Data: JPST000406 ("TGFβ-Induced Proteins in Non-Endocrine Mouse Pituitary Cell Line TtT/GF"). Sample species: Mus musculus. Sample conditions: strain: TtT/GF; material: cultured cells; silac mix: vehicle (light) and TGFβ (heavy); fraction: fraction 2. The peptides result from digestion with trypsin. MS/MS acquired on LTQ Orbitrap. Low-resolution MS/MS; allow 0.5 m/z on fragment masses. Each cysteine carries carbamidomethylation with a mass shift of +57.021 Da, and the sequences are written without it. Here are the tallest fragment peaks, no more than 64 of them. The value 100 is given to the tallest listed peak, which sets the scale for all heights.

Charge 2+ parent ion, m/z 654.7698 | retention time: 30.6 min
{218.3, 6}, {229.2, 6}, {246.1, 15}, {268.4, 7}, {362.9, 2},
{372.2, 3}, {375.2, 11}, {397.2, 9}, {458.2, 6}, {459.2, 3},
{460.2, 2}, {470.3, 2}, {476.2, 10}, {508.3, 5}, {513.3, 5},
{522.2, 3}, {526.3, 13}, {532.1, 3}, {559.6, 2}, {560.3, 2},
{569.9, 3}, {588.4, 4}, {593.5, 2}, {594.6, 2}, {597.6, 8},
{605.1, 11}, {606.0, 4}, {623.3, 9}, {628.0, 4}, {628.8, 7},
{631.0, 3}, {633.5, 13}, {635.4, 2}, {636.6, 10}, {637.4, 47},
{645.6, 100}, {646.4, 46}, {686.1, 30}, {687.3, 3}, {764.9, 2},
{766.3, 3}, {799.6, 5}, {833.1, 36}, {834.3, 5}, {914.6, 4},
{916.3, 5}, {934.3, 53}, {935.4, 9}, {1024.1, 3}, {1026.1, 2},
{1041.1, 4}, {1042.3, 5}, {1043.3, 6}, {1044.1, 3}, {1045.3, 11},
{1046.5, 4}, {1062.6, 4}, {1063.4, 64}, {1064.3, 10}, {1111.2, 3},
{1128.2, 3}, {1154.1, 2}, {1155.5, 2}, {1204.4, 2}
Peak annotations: 229.2 [b(2)-NH3]; 246.1 [b(2)]; 375.2 [b(3)]; 397.2 [y(3)]; 458.2 [b(4)-H2O]; 476.2 [b(4)]; 508.3 [y(4)-H2O]; 526.3 [y(4)]; 623.3 [b(5)]; 645.6 [parent-H2O^2]; 686.1 [y(5)]; 687.3 [y(5) 13C]; 766.3 [b(6)-NH3]; 916.3 [y(7)-H2O]; 934.3 [y(7)]; 935.4 [y(7) 13C]; 1063.4 [y(8)]; 1064.3 [y(8) 13C]
Possible identities: {"NMETFCEESR(+6)": "99%"}
Modifications: a heavy SILAC label on R10; Formula: C45[13C]6H79N15O21S2; Calculated mass: 1307.5218 Da; Cleavages seen: 6 of 9; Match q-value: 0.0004; Neutral mass: 1307.525 Da; Order not fixed by the main ion series: N1-M2, E8-R10